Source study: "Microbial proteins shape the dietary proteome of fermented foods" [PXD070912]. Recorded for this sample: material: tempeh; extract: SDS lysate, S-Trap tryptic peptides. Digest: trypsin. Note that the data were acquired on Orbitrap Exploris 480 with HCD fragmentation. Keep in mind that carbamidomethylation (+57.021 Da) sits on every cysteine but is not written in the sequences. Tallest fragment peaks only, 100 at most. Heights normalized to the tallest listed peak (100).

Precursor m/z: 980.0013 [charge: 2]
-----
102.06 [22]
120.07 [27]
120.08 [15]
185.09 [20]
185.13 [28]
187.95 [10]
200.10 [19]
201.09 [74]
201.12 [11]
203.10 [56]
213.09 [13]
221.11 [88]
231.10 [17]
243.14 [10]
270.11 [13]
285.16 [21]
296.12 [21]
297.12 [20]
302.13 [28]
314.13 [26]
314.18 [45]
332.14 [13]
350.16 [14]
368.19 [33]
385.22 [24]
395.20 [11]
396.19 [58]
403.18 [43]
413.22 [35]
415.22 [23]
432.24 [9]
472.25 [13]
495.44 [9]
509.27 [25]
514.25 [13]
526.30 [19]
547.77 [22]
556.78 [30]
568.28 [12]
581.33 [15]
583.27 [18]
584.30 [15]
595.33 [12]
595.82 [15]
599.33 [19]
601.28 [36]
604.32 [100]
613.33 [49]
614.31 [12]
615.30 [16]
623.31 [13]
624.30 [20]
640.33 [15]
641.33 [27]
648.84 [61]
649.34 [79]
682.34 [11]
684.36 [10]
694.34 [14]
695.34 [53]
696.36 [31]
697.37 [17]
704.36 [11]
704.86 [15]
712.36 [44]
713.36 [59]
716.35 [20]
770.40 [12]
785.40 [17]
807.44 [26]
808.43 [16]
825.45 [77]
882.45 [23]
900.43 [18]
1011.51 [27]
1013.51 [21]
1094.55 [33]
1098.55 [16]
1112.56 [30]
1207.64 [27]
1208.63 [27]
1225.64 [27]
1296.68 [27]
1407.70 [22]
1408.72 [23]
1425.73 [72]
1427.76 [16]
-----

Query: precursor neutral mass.
1957.988 Da [(m/z − 1.00728) × 2].

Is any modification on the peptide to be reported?
The answer is no.

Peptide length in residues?
Number of residues: 20.

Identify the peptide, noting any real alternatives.
QAGGVLDAIGETIAEIAETT [very strong, 99%]

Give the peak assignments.
120.07: y1 +T; 221.11: y2 +T; 350.16: y3 +E; 200.10: b2 +QA; 413.22: b5 +GGV; 526.30: b6 +L; 641.33: b7 +D; 712.36: b8 +A; 825.45: b9 +I; 1011.51: b11 +GE; 1112.56: b12 +T; 1225.64: b13 +I; 1296.68: b14 +A; 1425.73: b15 +E; 102.06: y1-H2O; 203.10: y2-H2O; 332.14: y3-H2O; 403.18: y4-H2O; 716.35: y7-H2O; 297.12: b4-NH3; 395.20: b5-H2O; 396.19: b5-NH3; 509.27: b6-NH3; 623.31: b7-H2O; 624.30: b7-NH3; 694.34: b8-H2O; 695.34: b8-NH3; 807.44: b9-H2O; 808.43: b9-NH3; 1094.55: b12-H2O; 1207.64: b13-H2O; 1208.63: b13-NH3; 1407.70: b15-H2O; 385.22: a5; 185.13: int(AI); 201.09: int(AE); 213.09: int(ET-H2O); 231.10: int(ET); 285.16: int(AGGV); 302.13: int(AET); 415.22: int(ETIA)

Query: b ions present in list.
b2, b5, b6, b7, b8, b9, b11, b12, b13, b14 and b15.

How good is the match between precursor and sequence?
Calculated m/z 979.9995 implies an error of +1.9 ppm.

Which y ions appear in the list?
y1, y2 and y3.